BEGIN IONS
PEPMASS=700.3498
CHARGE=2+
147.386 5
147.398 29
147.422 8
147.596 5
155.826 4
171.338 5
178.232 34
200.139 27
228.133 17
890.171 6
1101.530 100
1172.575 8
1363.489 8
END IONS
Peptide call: NIAPSGGGDGVSGGVR
Conf.: 60%
Runners-up: none of these [40%]
Measured neutral mass: 1398.685 Da
Ions assigned: [(1101.530, "y13"), (1172.575, "y14"), (228.133, "b2"), (200.139, "a2")]

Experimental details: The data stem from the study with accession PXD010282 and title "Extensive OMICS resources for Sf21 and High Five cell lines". The study's record names Spodoptera frugiperda and Trichoplusia ni. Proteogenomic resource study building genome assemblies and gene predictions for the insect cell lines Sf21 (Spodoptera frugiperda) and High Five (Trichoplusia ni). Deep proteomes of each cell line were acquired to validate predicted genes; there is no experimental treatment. Sample details: strain: High Five; material: cells; extract: tryptic peptides, high pH reversed-phase prefractionated; method: MaxQuant Andromeda peak list, HCD FTMS. Proteins were cut into peptides with trypsin. Peaks come from MaxQuant's processed lists, in which most multiply charged fragments are given as 1+.